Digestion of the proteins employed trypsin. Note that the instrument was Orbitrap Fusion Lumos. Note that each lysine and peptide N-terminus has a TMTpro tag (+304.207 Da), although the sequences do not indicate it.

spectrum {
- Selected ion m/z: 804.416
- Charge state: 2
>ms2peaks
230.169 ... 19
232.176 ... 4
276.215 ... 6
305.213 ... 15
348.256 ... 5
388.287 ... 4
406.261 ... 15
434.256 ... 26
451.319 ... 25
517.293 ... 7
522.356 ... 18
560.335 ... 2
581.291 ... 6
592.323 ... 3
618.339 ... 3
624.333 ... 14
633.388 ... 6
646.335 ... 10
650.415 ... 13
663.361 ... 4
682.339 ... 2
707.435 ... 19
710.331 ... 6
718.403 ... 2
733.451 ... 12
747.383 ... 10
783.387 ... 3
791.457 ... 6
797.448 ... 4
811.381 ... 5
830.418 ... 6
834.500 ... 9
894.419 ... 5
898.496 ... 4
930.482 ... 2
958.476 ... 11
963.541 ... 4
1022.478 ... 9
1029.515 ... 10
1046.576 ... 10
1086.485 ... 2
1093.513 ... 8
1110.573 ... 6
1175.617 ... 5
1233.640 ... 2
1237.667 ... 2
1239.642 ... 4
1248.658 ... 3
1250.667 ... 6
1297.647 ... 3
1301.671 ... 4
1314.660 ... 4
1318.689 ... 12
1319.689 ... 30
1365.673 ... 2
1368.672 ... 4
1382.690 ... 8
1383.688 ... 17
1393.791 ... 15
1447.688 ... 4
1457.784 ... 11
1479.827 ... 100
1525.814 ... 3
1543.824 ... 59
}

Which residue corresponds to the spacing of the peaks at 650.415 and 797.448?
The two peaks differ by 147.033; this matches methionine (M) with oxidation, residue mass 147.035.

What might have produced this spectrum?
1) EM[Oxidation]ETM[Oxidation]QAK: 99%

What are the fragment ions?
451.319 y1+; 522.356 y2+; 650.415 y3+; 797.448 y4+; 898.496 y5+; 434.256 b1+; 581.291 b2+; 710.331 b3+; 811.381 b4+; 633.388 y3-NH3+; 733.451 y4-CH4SO+; 834.500 y5-CH4SO+; 963.541 y6-CH4SO+; 1110.573 y7-CH4SO+; 517.293 b2-CH4SO+; 646.335 b3-CH4SO+; 747.383 b4-CH4SO+; 894.419 b5-CH4SO+; 1022.478 b6-CH4SO+; 1093.513 b7-CH4SO+; 406.261 a1+; 682.339 a3+; 783.387 a4+; 305.213 tag ion

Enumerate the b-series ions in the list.
b1, b2, b3 and b4.

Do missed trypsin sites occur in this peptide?
Missed cleavages: none.